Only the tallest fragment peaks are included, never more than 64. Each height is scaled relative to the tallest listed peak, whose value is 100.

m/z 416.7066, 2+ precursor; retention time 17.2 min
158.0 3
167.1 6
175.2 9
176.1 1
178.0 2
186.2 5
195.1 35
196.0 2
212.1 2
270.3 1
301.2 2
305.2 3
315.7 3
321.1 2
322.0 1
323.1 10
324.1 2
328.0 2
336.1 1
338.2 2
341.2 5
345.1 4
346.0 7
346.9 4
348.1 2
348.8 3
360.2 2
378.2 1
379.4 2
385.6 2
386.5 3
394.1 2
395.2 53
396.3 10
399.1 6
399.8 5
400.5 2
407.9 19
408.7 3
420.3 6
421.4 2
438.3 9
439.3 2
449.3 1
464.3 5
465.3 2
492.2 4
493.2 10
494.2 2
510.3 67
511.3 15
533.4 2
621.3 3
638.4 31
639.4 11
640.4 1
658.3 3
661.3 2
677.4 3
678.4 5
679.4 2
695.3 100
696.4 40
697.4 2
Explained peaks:
167.1 a2
175.2 y1
195.1 b2
305.2 b3-H2O
323.1 b3
395.2 y3
396.3 y3 iso1
407.9 precursor-H2O^2
420.3 b4-H2O
438.3 b4
439.3 b4 iso1
492.2 y4-H2O
493.2 y4-NH3
494.2 y4-NH3 iso1
510.3 y4
511.3 y4 iso1
621.3 y5-NH3
638.4 y5
639.4 y5 iso1
658.3 b6
677.4 y6-H2O
678.4 y6-NH3
679.4 y6-NH3 iso1
695.3 y6
696.4 y6 iso1
Possible sequences:
#1 HGKN(deam)GYR: 99%
Calculated mass: 831.3987 Da
Mass error: -0.1 ppm
Bonds covered: 5 of 6
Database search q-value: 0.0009

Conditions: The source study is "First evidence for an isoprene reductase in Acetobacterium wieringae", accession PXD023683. The sample: organism: enrichment culture (Acetobacterium wieringae and Comamonas sp.); material: cells; medium: H2/bicarbonate minimal medium; treatment: isoprene; time: 10 days. The protein sample was treated with trypsin for digestion. Fragmentation was carried out by HCD, with Orbitrap Fusion Lumos as the instrument. Fragment masses are of low resolution, good to about 0.5 m/z.